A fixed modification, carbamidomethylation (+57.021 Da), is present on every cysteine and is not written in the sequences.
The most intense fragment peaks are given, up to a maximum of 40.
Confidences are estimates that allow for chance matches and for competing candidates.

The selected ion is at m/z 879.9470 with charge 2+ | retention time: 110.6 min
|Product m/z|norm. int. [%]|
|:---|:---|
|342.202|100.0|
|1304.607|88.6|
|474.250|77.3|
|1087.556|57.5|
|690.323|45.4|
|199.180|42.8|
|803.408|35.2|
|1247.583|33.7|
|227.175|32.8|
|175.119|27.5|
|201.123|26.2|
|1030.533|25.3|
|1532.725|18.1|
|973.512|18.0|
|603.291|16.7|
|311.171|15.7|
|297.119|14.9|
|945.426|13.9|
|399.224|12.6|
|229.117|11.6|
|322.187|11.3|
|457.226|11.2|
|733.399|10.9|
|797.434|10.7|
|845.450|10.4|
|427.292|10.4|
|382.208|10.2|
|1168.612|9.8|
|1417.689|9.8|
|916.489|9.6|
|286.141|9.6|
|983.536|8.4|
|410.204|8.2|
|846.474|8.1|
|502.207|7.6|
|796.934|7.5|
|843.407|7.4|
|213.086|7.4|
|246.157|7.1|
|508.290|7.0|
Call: LLDIGCGGGLLSEPMAR [confident]
Formula: C74H127N21O24S2; Monoisotopic mass: 1757.8804 Da; Error: -0.6 ppm; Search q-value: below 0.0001; Organism: Ruegeria pomeroyi; Observed mass: 1757.879 Da
Peaks accounted for:
175.119 → y1
246.157 → y2
474.250 → y4
603.291 → y5
690.323 → y6
803.408 → y7
916.489 → y8
973.512 → y9
1030.533 → y10
1087.556 → y11
1247.583 → y12
1304.607 → y13
1417.689 → y14
1532.725 → y15
227.175 → b2
342.202 → b3
843.407 → b9
457.226 → y4-NH3
199.180 → a2
201.123 → internal-LS
229.117 → internal-LD
286.141 → internal-DIG
399.224 → internal-LDIG

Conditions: Species listed for the study: Alteromonas macleodii and Ruegeria pomeroyi DSS-3. Sample details: strain: DSS-3; material: cells; medium: acetate. Peptides were produced with trypsin as the protease. The mass spectrometer was Orbitrap Fusion.